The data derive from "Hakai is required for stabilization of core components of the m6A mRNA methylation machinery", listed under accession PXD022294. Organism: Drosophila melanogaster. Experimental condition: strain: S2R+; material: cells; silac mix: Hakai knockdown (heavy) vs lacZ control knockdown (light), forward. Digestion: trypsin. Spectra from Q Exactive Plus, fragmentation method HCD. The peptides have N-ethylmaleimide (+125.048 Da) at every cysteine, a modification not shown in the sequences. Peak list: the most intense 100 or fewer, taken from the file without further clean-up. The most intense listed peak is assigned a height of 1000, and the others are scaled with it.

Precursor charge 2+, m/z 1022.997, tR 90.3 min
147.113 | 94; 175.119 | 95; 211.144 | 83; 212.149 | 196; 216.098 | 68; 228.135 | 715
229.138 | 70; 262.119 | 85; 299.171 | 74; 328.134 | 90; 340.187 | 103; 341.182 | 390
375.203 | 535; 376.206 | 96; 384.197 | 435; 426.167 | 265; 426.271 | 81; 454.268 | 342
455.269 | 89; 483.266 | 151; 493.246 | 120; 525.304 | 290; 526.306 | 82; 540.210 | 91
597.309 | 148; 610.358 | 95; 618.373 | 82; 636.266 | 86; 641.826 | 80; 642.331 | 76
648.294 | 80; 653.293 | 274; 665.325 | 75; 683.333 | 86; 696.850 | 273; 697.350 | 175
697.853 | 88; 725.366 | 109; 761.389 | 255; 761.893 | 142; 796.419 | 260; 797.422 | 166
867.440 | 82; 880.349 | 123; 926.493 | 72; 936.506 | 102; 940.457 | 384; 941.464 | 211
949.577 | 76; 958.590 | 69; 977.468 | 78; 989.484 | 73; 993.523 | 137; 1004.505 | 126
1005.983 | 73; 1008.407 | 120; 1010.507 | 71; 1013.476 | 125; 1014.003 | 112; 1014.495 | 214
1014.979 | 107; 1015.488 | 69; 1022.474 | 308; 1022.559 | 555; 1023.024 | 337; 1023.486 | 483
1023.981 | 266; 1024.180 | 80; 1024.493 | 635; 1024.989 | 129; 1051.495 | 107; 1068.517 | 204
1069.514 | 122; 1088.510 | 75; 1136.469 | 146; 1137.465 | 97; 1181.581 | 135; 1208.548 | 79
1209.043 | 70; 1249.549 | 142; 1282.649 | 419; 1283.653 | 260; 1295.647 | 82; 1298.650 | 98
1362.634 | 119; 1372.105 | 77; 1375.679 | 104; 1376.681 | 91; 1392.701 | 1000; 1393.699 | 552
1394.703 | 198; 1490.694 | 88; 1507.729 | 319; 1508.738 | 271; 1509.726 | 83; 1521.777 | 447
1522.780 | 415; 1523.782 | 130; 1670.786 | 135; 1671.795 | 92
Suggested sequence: LNFYDPNLQSQQNVGDGK[Label:13C(6)15N(2)]
Reliability: 99%
Modified residues: a heavy SILAC label on K18
Chemical formula: C82[13C]6H133N23[15N]2O31
Matched intensity: 43%
Bond coverage: 12 of 17
Measured neutral mass: 2043.979 Da
Order not fixed by the main ion series: L1-N2, N7-L8, S10-Q11, G15-D16, G17-K18
Fragment annotation:
212.15 y(2)
216.10 QS internal
228.14 b(2)
229.14 b(2) M+1
262.12 NF internal
375.20 b(3)
376.21 b(3) M+1
384.20 y(4)
426.17 FYD internal
483.27 y(5)
540.21 NFYD internal
597.31 y(6)
636.27 b(5)-NH3
653.29 b(5)
696.85 y(13)²⁺
697.35 y(13)²⁺ M+1
697.85 y(13)²⁺ M+2
725.37 y(7)
940.46 y(9)
941.46 y(9) M+1
977.47 b(8)
1051.50 y(10)-NH3
1068.52 y(10)
1069.51 y(10) M+1
1088.51 b(9)-NH3
1295.65 y(12)
1375.68 y(13)-NH3
1376.68 y(13)-NH3 M+1
1392.70 y(13)
1393.70 y(13) M+1
1394.70 y(13) M+2
1490.69 y(14)-NH3
1507.73 y(14)
1508.74 y(14) M+1
1670.79 y(15)
1671.80 y(15) M+1